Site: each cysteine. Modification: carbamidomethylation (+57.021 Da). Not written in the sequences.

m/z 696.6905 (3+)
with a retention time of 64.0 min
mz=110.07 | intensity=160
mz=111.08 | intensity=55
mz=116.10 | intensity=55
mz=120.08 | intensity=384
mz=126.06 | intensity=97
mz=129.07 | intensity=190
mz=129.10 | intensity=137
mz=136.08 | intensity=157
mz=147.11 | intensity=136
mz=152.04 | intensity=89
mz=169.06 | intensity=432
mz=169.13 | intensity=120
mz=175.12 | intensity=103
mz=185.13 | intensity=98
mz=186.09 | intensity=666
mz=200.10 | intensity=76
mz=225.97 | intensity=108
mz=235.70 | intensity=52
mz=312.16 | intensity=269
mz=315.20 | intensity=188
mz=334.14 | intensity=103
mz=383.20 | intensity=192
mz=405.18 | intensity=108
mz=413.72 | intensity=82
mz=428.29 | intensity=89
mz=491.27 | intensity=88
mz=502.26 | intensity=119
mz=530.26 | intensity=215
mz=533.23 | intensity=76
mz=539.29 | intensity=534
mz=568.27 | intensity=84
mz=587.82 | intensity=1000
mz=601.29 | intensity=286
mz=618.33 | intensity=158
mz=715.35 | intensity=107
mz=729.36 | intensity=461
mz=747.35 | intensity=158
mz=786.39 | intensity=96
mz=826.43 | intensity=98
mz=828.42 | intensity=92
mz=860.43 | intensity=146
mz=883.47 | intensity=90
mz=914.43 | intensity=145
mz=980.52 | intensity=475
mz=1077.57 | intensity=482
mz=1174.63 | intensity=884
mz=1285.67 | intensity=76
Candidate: GQPVDAFAQPPPGPWDIPAK, 0.99
Monoisotopic mass: 2087.0476 Da; Error: +1.0 ppm; Matched intensity: 74%; Backbone bonds with an ion: 12 of 19; Order not shown by the fragments: G1-Q2, P3-A6, P14-D16, P18-A19
Fragment matches: immonium F at 120.08, y1-H2O at 129.10, y1 at 147.11, b2-NH3 at 169.06, b2 at 186.09, internal AQ at 200.10, internal PVD at 312.16, y3 at 315.20, internal DAF at 334.14, internal PVDA at 383.20, internal DAFA at 405.18, y7^2+ at 413.72, y4 at 428.29, internal PVDAF at 530.26, y10^2+ at 539.29, b6 at 568.27, y11^2+ at 587.82, internal PVDAFA at 601.29, b7 at 715.35, b8 at 786.39, y7 at 826.43, y8 at 883.47, b9 at 914.43, y9 at 980.52, y10 at 1077.57, y11 at 1174.63, y12-NH3 at 1285.67

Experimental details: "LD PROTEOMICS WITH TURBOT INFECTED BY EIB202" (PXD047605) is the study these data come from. Sampled organism(s): Scophthalmus maximus. Peptides were produced with trypsin as the protease. Recorded with HCD fragmentation (instrument: Q Exactive HF).